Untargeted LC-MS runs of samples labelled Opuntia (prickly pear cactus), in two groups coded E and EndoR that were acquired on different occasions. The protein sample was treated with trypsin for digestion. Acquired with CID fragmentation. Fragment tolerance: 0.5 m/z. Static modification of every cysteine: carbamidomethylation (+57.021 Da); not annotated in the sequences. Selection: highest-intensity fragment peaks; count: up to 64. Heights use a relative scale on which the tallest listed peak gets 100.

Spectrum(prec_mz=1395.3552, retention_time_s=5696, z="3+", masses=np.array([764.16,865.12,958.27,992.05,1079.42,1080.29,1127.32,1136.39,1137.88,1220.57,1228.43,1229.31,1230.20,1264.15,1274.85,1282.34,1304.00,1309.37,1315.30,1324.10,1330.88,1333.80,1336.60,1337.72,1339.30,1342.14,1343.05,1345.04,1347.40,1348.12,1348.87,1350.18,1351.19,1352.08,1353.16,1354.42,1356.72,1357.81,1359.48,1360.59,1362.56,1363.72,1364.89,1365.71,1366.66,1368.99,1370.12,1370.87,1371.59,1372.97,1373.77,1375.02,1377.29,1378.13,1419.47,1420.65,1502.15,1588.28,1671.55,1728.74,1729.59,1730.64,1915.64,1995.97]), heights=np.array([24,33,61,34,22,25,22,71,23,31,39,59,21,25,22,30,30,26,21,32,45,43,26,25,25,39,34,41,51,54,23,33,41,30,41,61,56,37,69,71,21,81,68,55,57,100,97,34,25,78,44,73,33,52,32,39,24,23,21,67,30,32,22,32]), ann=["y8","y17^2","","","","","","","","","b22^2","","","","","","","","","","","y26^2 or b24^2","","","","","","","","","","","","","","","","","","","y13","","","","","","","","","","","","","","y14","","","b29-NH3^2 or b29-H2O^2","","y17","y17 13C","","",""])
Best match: FSNYEAWLGDPTHIGPSAQVVWPIVGQEILN(+0.98)GDVGGGFR
Assignment confidence: less likely
Could also be: none close